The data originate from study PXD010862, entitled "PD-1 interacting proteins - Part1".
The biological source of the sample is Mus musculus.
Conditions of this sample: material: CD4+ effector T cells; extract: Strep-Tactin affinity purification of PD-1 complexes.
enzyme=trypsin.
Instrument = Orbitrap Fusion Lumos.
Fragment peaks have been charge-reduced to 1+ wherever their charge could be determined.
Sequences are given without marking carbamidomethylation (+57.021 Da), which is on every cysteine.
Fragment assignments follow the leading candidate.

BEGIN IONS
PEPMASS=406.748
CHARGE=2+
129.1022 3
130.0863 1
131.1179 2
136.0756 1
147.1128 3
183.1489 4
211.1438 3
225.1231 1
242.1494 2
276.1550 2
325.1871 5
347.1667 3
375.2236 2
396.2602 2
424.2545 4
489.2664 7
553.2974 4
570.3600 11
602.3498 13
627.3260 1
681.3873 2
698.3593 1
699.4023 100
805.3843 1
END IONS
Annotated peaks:
- y1, 147.11
- y2, 276.16
- y3, 375.22
- y4, 489.27
- y5, 602.35
- y6, 699.40
- b2, 211.14
- y1-H2O, 129.10
- y1-NH3, 130.09
- y6-H2O, 681.39
- a2, 183.15
- PLN internal, 325.19
- PLNV internal, 424.25
- PLNVE internal, 553.30
Sequences that fit:
#1 IPLNVEK - 0.99
Mods: none
Elemental formula: C37H65N9O11
Monoisotopic mass: 811.4804 Da
Bonds covered: 6 of 6
Species: Mus musculus
Neutral mass: 811.481 Da
Residues the ladder does not order: none